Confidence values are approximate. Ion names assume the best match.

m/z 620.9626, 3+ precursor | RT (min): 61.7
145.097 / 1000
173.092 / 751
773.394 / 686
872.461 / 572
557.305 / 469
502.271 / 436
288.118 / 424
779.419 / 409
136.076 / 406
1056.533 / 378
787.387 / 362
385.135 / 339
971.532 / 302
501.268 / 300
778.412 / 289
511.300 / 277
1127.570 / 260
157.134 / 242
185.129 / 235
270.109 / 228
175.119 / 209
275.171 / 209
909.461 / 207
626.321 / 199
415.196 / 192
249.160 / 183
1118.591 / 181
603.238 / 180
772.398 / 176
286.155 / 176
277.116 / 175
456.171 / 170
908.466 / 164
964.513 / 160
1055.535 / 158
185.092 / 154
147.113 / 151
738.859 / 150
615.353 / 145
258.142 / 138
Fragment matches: 147.113 = y_1, 275.171 = y_2, 511.300 = y_4, 626.321 = y_5, 773.394 = y_6, 872.461 = y_7, 971.532 = y_8, 1118.591 = y_9, 738.859 = y_13++, 787.387 = y_14++, 173.092 = b_2, 288.118 = b_3, 258.142 = y_2-NH3, 270.109 = b_3-H2O, 145.097 = a_2, 385.135 = DPGN[Deamidated] internal, 456.171 = PGN[Deamidated]DA internal, 603.238 = PGN[Deamidated]DAF internal
Top hit: TADPGN[Deamidated]DAFVVFDHVQK [fairly high]
Molecular formula: C83H121N21O28
Precursor error: -1.6 ppm
Share of listed intensity explained: 53%
Bonds covered: 11 of 16
Protein match: Spermidine/putrescine import ATP-binding protein PotA (potA, A1B401)
Residues: 2-18
Protein's organism: Paracoccus denitrificans
Neutral mass: 1859.866 Da

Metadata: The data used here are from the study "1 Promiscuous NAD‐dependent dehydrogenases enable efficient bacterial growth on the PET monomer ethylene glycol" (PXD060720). Sample organism: Paracoccus denitrificans SD1. Recorded for this sample: material: cells. Proteolytic enzyme: trypsin. Fragment spectra were generated by HCD and measured on Orbitrap Exploris 480.